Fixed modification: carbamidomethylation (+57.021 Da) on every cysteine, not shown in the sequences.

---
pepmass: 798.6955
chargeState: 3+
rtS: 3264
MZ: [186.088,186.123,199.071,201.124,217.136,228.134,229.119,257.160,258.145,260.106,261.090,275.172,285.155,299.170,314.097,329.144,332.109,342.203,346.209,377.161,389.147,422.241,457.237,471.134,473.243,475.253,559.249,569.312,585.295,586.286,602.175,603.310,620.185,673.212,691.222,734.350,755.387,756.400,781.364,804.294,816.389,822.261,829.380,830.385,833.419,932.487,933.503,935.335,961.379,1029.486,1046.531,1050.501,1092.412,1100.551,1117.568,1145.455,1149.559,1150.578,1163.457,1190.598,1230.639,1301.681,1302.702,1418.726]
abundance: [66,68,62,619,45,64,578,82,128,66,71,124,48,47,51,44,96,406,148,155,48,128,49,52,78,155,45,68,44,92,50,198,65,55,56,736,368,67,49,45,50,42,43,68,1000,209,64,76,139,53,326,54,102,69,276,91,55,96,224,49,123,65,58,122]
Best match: DLLMEEDDMALANVVMQEAQK with an M+1 precursor
ID confidence: fairly confident, 90%
Alternative assignments: none close
Protein match: Condensin-2 complex subunit D3 (NCAPD3, P42695)
Protein positions: 1166-1186
Species: Homo sapiens
Precursor neutral mass: 2393.065 Da (M+1 peak)
Matched peaks: 186.088: internal AN; 201.124: a2; 229.119: b2; 257.160: y2-H2O; 258.145: y2-NH3; 260.106: internal MQ; 261.090: internal ME; 275.172: y2; 285.155: internal ANV; 299.170: internal LAN; 329.144: internal QEA; 342.203: b3; 346.209: y3; 389.147: internal MQE; 457.237: y4-H2O; 473.243: b4; 475.253: y4; 585.295: y5-H2O; 586.286: y5-NH3; 603.310: y5; 734.350: y6; 816.389: y7-NH3; 833.419: y7; 932.487: y8; 961.379: b8; 1046.531: y9; 1100.551: y10-NH3; 1117.568: y10; 1145.455: b10-H2O; 1163.457: b10; 1301.681: y12

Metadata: Sample origin: Homo sapiens. The sample: run type: fraction series; material: cell lysate tryptic digest; method: 2D SCX-RP UHPLC-MS/MS, short gradients; fraction: SCX 5 mM salt step. Enzyme used for proteolysis: trypsin. Fragmentation was carried out by HCD.